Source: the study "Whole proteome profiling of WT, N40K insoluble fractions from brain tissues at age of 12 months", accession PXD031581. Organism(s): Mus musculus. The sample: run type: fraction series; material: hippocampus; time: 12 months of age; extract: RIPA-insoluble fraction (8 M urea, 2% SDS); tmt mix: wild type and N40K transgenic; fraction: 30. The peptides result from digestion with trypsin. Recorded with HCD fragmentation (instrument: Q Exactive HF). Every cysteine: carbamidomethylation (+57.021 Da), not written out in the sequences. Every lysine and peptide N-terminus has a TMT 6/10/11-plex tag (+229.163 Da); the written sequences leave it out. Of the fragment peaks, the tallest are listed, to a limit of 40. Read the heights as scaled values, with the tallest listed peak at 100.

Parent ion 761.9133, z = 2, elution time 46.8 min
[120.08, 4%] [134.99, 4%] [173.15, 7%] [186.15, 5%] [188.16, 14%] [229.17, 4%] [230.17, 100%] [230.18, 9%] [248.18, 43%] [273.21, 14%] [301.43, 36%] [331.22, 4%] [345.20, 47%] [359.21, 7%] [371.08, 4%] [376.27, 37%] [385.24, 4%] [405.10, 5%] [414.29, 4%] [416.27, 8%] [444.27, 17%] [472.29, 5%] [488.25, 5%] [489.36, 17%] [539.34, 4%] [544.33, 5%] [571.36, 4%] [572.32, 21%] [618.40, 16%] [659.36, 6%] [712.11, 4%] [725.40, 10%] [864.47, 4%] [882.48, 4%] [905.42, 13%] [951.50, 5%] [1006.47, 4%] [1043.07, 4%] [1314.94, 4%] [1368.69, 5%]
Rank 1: DVQSMDELK (99%)
Mods: only the fixed ones; Molecular formula: C59[13C]8H113N13[15N]2O22S; Calculated mass: 1521.8114 Da; Precursor error: +0.4 ppm; Matched intensity: 58%; Bonds covered: 7 of 8; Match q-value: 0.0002; Taxon: Mus musculus; Neutral mass: 1521.812 Da; Order not fixed by the main ion series: M5-D6
Labelled peaks:
* 230.17 = tag ion
* 345.20 = b1
* 376.27 = y1
* 416.27 = a2
* 444.27 = b2
* 489.36 = y2
* 544.33 = a3
* 572.32 = b3
* 618.40 = y3
* 659.36 = b4
* 864.47 = y5
* 905.42 = b6
* 951.50 = y6